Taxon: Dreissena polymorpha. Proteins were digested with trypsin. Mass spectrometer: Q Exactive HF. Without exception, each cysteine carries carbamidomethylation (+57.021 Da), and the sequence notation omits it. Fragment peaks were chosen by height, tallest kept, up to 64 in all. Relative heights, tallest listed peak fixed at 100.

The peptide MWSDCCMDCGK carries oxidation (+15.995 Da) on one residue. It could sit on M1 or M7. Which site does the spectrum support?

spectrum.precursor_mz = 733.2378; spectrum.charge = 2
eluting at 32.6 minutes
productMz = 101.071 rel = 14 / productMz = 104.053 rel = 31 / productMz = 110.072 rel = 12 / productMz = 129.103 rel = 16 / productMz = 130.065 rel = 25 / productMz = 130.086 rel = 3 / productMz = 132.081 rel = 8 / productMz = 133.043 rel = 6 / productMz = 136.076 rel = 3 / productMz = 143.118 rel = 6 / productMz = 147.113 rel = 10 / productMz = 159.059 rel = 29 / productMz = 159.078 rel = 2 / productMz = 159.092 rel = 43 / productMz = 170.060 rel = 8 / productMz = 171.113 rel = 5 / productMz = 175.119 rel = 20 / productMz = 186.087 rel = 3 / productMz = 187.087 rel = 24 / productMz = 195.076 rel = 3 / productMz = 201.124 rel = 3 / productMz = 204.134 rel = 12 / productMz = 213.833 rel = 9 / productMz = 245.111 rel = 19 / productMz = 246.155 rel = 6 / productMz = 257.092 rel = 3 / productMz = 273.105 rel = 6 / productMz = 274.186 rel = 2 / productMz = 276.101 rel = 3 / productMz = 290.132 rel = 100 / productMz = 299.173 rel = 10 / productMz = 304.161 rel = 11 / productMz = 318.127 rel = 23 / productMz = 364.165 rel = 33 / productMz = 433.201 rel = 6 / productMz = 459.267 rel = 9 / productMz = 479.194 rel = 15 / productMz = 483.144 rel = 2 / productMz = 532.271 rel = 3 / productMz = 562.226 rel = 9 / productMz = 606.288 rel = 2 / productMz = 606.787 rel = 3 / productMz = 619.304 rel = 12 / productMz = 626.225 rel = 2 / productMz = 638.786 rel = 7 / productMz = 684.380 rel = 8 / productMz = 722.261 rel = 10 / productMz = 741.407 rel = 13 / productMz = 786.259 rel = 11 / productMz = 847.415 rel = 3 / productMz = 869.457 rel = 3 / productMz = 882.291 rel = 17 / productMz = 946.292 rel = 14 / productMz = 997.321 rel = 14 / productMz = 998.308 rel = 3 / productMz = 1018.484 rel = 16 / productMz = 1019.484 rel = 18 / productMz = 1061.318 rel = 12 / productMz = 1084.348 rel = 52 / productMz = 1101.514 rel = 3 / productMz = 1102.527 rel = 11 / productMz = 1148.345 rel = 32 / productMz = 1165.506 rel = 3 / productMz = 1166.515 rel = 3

So it is M7: MWSDCCM(+15.99)DCGK. The ions b2 at 318.127, y7 at 946.292 and y9 at 1148.345 fit M7 and not M1.

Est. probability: 0.98
Fragment matches: M immonium = 104.053; y1-H2O = 129.103; y1-NH3 = 130.086; C(cam) immonium = 133.043; y1 = 147.113; W immonium = 159.092; y2 = 204.134; a2 = 290.132; b2 = 318.127; y3 = 364.165; y4 = 479.194; y5-CH4SO = 562.226; y5 = 626.225; y6-CH4SO = 722.261; y6 = 786.259; y7-CH4SO = 882.291; y7 = 946.292; y8-CH4SO = 997.321; y8 = 1061.318; y9-CH4SO = 1084.348; y9 = 1148.345